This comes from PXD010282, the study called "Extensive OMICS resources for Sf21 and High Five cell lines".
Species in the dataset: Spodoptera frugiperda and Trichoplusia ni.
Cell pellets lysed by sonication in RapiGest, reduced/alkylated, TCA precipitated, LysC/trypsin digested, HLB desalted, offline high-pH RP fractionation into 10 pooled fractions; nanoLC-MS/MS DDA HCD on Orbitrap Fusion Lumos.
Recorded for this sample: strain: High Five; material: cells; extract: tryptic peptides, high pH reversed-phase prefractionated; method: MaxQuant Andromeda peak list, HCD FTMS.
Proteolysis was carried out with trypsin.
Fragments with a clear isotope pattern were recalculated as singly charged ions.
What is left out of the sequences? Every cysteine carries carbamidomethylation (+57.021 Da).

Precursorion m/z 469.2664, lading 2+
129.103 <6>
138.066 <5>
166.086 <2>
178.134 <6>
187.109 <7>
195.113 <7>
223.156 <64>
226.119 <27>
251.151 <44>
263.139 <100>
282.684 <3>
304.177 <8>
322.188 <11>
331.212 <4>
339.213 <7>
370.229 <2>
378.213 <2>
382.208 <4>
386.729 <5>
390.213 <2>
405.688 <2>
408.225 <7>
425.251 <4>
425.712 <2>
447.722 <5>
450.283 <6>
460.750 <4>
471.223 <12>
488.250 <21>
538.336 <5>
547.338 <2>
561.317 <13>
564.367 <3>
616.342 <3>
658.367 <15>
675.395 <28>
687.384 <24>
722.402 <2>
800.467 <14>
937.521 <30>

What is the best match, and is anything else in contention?
HIAKPQPF
Estimated confidence: firm, 99%

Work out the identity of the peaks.
263.139 y2; 223.156 a2; 251.151 b2; 937.521 precursor; 675.395 b6; 226.119 int. PQ; 687.384 y6; 488.250 y4; 658.367 b6-NH3; 800.467 y7; 471.223 y4-NH3; 322.188 b3; 304.177 b3-H2O; 450.283 b4; 386.729 b7 2+; 460.750 precursor-NH3 2+; 425.251 int. AKPQ; 616.342 y5; 166.086 y1; 378.213 b7-NH3 2+; 547.338 b5

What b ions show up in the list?
b2, b3, b4, b5, b6 and b7.

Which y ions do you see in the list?
y1, y2, y4, y5, y6 and y7.

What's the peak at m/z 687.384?
The signal at m/z 687.384 corresponds to y6, namely the last 6 residues (AKPQPF), charge 1+.

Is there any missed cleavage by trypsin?
Count: 0.